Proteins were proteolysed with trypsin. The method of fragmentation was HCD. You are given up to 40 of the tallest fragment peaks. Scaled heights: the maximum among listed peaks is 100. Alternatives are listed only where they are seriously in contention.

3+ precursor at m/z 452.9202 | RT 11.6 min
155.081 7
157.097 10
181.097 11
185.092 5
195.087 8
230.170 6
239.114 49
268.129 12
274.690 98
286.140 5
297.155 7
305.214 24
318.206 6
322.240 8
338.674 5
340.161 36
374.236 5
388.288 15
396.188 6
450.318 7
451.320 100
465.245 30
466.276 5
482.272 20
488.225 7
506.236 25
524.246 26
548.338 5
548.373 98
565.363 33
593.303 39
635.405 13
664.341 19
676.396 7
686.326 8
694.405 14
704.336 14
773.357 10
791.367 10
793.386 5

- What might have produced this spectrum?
  * THTPSPTSPK(+304.21)	very strong

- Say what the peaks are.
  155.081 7 n/a
157.097 10 internal-PS-28
181.097 11 n/a
185.092 5 internal-PS
195.087 8 n/a
230.170 6 n/a
239.114 49 b2
268.129 12 internal-TPS-18
274.690 98 y2(2+)
286.140 5 internal-TPS
297.155 7 n/a
305.214 24 cleaved tag
318.206 6 y3(2+)
322.240 8 n/a
338.674 5 n/a
340.161 36 b3
374.236 5 n/a
388.288 15 n/a
396.188 6 b8-18(2+)
450.318 7 n/a
451.320 100 y1
465.245 30 n/a
466.276 5 n/a
482.272 20 n/a
488.225 7 n/a
506.236 25 b5-18
524.246 26 b5
548.338 5 n/a
548.373 98 y2
565.363 33 n/a
593.303 39 n/a
635.405 13 y3
664.341 19 n/a
676.396 7 n/a
686.326 8 n/a
694.405 14 n/a
704.336 14 b7-18
773.357 10 n/a
791.367 10 b8-18
793.386 5 n/a